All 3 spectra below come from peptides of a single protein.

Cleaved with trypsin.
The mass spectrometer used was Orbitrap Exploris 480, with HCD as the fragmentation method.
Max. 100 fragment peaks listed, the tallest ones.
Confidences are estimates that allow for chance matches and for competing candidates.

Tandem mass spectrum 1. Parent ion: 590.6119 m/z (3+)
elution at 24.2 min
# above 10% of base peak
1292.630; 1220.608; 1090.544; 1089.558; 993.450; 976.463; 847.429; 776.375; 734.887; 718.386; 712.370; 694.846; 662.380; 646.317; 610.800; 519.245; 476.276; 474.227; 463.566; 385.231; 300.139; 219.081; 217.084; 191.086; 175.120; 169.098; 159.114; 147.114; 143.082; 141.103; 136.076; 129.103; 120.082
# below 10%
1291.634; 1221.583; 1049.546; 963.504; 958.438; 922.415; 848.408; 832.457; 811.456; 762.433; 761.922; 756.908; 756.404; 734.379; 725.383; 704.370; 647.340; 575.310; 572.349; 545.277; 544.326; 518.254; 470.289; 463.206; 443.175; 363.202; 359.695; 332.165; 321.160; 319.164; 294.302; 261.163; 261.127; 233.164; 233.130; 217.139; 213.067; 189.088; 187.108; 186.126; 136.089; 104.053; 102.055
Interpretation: SMYPAMIEEAKAEGDK, firm
Annotated peaks: 147.114: y1, 319.164: y3, 519.245: y5, 647.340: y6, 718.386: y7, 359.695: y7^2, 847.429: y8, 976.463: y9, 1089.558: y10, 545.277: y10^2, 1220.608: y11, 610.800: y11^2, 1291.634: y12, 646.317: y12^2, 694.846: y13^2, 463.566: y13^3, 776.375: y14^2, 219.081: b2, 129.103: y1-H2O, 191.086: a2, 141.103: internal-PA-CO, 169.098: internal-PA, 233.130: internal-YP-CO, 261.127: internal-YP, 300.139: internal-PAM, 332.165: internal-YPA, 463.206: internal-MYPA, 102.055: imm(E), 104.053: imm(M), 136.076: imm(Y)

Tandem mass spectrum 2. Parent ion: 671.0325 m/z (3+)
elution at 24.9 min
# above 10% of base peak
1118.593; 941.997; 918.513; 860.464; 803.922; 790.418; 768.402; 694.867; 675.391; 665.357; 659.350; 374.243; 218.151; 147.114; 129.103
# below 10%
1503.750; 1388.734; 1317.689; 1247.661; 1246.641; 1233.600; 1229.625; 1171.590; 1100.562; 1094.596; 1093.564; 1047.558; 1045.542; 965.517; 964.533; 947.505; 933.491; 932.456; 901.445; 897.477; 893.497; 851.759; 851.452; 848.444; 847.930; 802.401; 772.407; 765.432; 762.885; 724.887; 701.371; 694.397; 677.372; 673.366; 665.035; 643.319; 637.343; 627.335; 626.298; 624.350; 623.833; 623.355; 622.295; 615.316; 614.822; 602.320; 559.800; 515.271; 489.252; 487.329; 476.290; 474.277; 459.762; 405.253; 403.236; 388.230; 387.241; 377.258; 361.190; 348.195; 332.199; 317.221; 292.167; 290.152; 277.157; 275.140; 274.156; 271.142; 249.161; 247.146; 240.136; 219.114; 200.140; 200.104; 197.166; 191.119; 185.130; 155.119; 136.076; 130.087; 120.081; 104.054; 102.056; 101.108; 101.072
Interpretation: KYLAFAAQAEKDGMIGVAK, firm
Annotated peaks: 147.114: y1, 218.151: y2, 317.221: y3, 374.243: y4, 487.329: y5, 675.391: y7, 790.418: y8, 918.513: y9, 459.762: y9^2, 1047.558: y10, 1118.593: y11, 559.800: y11^2, 1246.641: y12, 623.833: y12^2, 1317.689: y13, 659.350: y13^2, 1388.734: y14, 694.867: y14^2, 768.402: y15^2, 803.922: y16^2, 860.464: y17^2, 941.997: y18^2, 292.167: b2, 405.253: b3, 476.290: b4, 623.355: b5, 694.397: b6, 765.432: b7, 893.497: b8, 964.533: b9, 1093.564: b10, 762.885: b14^2, 847.930: b16^2, 897.477: b17^2, 129.103: y1-H2O, 130.087: y1-NH3, 200.140: y2-H2O, 772.407: y8-H2O, 515.271: y10-H2O^2, 1229.625: y12-NH3, 614.822: y12-H2O^2, 615.316: y12-NH3^2, 851.452: y17-H2O^2, 933.491: y18-NH3^2, 274.156: b2-H2O, 275.140: b2-NH3, 387.241: b3-H2O, 388.230: b3-NH3, 677.372: b6-NH3, 947.505: b9-NH3, 101.108: a1, 377.258: a3, 665.035: precursor-H2O^3, 665.357: precursor-NH3^3, 185.130: internal-LA, 191.119: internal-AF-CO, 200.104: internal-AQ, 219.114: internal-AF, 249.161: internal-YL-CO, 271.142: internal-AAQ, 277.157: internal-YL, 290.152: internal-AFA, 332.199: internal-LAF, 348.195: internal-YLA, 361.190: internal-AFAA, 403.236: internal-LAFA, 101.072: imm(Q), 102.056: imm(E), 104.054: imm(M), 120.081: imm(F), 136.076: imm(Y)

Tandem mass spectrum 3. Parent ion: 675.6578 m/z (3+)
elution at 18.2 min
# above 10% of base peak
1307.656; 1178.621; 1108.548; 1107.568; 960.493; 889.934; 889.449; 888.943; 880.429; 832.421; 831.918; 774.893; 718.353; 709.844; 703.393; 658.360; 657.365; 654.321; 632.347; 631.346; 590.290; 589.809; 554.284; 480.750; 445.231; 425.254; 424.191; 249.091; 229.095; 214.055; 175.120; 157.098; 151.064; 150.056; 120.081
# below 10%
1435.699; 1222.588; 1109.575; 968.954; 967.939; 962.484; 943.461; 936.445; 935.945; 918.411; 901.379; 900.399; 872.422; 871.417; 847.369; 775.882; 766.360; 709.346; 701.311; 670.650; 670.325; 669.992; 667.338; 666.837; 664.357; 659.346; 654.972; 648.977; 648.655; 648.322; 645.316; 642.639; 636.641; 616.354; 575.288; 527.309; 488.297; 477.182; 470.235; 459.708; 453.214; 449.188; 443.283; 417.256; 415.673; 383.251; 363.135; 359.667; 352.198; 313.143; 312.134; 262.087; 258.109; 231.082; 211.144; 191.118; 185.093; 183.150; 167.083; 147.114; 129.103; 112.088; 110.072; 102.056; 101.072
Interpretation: TM[+15.9949]NNLQEAFAGESQANRK, firm
Annotated peaks: 147.114: y1, 417.256: y3, 488.297: y4, 616.354: y5, 703.393: y6, 352.198: y6^2, 832.421: y7, 889.449: y8, 445.231: y8^2, 960.493: y9, 480.750: y9^2, 1107.568: y10, 554.284: y10^2, 589.809: y11^2, 1307.656: y12, 654.321: y12^2, 1435.699: y13, 718.353: y13^2, 774.893: y14^2, 831.918: y15^2, 888.943: y16^2, 249.091: b2, 363.135: b3, 477.182: b4, 847.369: b7, 918.411: b8, 129.103: y1-H2O, 872.422: y8-NH3, 943.461: y9-NH3, 645.316: y12-H2O^2, 709.346: y13-H2O^2, 709.844: y13-NH3^2, 880.429: y16-NH3^2, 185.093: b2-CH4SO, 231.082: b2-H2O, 900.399: b8-H2O, 901.379: b8-NH3, 669.992: precursor-NH3^3, 229.095: internal-NN, 258.109: internal-QE, 262.087: internal-M[+15.9949]N, 470.235: internal-NNLQ, 101.072: imm(Q), 102.056: imm(E), 112.088: imm(R-NH3), 120.081: imm(F), 670.325: precursor-NH3^3 iso1

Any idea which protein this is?
Rubrerythrin (C3Y92_09105, A0A4P6HKD0, Solidesulfovibrio carbinolicus).

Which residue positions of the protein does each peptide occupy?
TMNNLQEAFAGESQANRK (4-21), KYLAFAAQAEKDGMIGVAK (21-39), SMYPAMIEEAKAEGDK (82-97).

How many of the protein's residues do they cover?
They cover 32% of the protein, 52 of its 164 residues.